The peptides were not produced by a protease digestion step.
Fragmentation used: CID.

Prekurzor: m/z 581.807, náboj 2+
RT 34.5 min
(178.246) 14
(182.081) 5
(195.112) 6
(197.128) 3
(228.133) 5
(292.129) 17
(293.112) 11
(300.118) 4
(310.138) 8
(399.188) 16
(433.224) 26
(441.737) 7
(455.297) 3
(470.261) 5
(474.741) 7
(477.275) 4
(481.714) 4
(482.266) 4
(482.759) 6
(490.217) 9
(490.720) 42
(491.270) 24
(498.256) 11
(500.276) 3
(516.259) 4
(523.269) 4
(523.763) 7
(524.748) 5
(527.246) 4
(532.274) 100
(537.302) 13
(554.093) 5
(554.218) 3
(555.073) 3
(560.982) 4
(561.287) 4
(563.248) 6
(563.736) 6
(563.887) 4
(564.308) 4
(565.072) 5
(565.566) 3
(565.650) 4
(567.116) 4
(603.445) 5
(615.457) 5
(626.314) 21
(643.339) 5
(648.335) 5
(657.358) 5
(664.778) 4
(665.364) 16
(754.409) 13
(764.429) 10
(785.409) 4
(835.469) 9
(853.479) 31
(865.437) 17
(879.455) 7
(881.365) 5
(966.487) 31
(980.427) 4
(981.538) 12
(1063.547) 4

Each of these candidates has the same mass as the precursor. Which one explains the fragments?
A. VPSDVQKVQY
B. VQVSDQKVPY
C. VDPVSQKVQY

Candidate A. Count the b and y ions that match: 17 for A, 7 for B and 12 for C.

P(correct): 0.99
Peak identities: 182.081 is y1, 197.128 is b2, 228.133 is int(VQ), 292.129 is y2-H2O, 293.112 is y2-NH3, 300.118 is int(PSD), 310.138 is y2, 399.188 is b4, 455.297 is int(VQKV), 470.261 is a5, 474.741 is y8-H2O²⁺, 482.266 is b9-H2O²⁺, 482.759 is b9-NH3²⁺, 491.270 is b9²⁺, 498.256 is b5, 523.269 is y9-H2O²⁺, 523.763 is y9-NH3²⁺, 527.246 is int(PSDVQ), 532.274 is y9²⁺, 537.302 is y4, 626.314 is b6, 648.335 is y5-NH3, 665.364 is y5, 754.409 is b7, 764.429 is y6, 835.469 is b8-H2O, 853.479 is b8, 879.455 is y7, 966.487 is y8, 981.538 is b9, 1063.547 is y9